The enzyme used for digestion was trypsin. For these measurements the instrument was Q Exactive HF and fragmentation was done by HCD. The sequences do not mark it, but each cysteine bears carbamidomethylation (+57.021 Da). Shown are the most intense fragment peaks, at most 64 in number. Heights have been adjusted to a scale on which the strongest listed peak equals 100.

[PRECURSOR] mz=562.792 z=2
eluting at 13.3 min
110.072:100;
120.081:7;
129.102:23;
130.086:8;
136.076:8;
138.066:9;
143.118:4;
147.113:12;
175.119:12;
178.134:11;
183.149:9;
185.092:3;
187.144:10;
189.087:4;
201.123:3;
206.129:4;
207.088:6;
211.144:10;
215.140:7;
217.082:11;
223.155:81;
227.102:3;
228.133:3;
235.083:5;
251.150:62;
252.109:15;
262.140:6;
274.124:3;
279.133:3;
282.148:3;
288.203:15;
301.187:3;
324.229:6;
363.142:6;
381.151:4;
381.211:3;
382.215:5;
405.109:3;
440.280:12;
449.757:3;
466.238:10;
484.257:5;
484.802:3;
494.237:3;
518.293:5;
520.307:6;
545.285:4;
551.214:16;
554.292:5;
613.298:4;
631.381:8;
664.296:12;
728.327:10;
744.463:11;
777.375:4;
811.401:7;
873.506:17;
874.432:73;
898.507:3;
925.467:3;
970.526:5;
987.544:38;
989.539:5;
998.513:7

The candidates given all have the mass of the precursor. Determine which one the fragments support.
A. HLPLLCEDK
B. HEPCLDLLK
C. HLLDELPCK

Choice A (HLPLLCEDK).

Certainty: very high
Fragment matches: 110.072 -> imm(H), 129.102 -> y1-H2O, 130.086 -> y1-NH3, 147.113 -> y1, 183.149 -> internal-LP-CO, 211.144 -> internal-LP, 223.155 -> a2, 251.150 -> b2, 262.140 -> y2, 274.124 -> internal-LC, 324.229 -> internal-LPL, 405.109 -> internal-CED, 484.257 -> internal-PLLC, 551.214 -> y4, 613.298 -> internal-PLLCE, 664.296 -> y5, 728.327 -> internal-PLLCED, 777.375 -> y6, 874.432 -> y7